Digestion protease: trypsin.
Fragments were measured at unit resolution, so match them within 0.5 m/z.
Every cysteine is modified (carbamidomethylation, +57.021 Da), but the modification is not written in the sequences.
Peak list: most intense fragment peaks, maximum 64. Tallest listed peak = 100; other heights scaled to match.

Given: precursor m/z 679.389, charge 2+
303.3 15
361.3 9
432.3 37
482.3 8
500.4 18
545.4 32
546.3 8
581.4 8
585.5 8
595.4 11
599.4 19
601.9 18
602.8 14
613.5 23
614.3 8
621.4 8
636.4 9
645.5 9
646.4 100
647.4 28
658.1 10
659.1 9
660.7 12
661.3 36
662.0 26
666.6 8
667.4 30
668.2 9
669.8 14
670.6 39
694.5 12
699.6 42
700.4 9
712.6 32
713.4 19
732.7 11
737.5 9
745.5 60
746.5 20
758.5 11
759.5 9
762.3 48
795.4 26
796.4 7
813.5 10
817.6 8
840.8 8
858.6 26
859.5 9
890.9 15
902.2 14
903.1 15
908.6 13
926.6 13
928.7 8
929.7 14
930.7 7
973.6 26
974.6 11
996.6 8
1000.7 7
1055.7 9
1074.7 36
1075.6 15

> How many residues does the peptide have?
It contains 12 residues.

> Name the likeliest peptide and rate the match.
1) IGITDLVTLEQR: 99%

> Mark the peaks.
y2 at 303.3 | y3 at 432.3 | y4 at 545.4 | y5 at 646.4 | y6 at 745.5 | y7 at 858.6 | y8 at 973.6 | y9 at 1074.7 | b5 at 500.4 | b6 at 613.5 | b7 at 712.6 | b8 at 813.5 | b9 at 926.6 | b10 at 1055.7 | b5-H2O at 482.3 | b6-H2O at 595.4 | b7-H2O at 694.5 | b9-H2O at 908.6 | p-H2O 2+ at 670.6 | y4 13C at 546.3 | b6 13C at 614.3 | y5 13C at 647.4 | b7 13C at 713.4 | y6 13C at 746.5 | y7 13C at 859.5 | y8 13C at 974.6 | y9 13C at 1075.6

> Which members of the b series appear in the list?
b5, b6, b7, b8, b9 and b10.

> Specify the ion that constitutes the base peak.
m/z 646.4 represents y5, namely the last 5 residues (TLEQR), charge 1+.

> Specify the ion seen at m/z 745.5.
The peak at m/z 745.5 belongs to y6, i.e. the last 6 residues (VTLEQR), charge 1+.

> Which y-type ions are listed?
y2, y3, y4, y5, y6, y7, y8 and y9.